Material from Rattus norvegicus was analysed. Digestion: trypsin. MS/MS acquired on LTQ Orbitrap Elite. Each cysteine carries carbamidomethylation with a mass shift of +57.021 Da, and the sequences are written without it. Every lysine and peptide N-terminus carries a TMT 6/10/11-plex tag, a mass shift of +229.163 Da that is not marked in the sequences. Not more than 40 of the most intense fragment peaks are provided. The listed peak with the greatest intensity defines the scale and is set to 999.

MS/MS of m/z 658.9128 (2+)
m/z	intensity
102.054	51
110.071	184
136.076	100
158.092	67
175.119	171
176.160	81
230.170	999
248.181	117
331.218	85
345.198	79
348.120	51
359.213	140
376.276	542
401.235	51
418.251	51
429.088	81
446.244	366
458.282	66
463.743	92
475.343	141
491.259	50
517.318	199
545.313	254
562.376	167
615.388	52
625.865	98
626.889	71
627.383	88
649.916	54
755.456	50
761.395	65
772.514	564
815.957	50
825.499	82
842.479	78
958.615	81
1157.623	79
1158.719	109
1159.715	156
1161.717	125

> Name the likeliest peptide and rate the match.
ESVPLSVK, 99%

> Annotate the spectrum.
102.054 [Imm-E], 230.170 [intact tag], 331.218 [a1], 359.213 [b1], 376.276 [y1], 418.251 [a2], 446.244 [b2], 475.343 [y2], 517.318 [a3], 545.313 [b3], 562.376 [y3], 755.456 [b5], 772.514 [y5], 842.479 [b6], 958.615 [y7]

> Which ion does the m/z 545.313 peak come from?
The signal at m/z 545.313 is annotated b3: the first 3 residues (ESV), charge 1+.

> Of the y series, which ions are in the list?
y1, y2, y3, y5 and y7.

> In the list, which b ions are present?
b1, b2, b3, b5 and b6.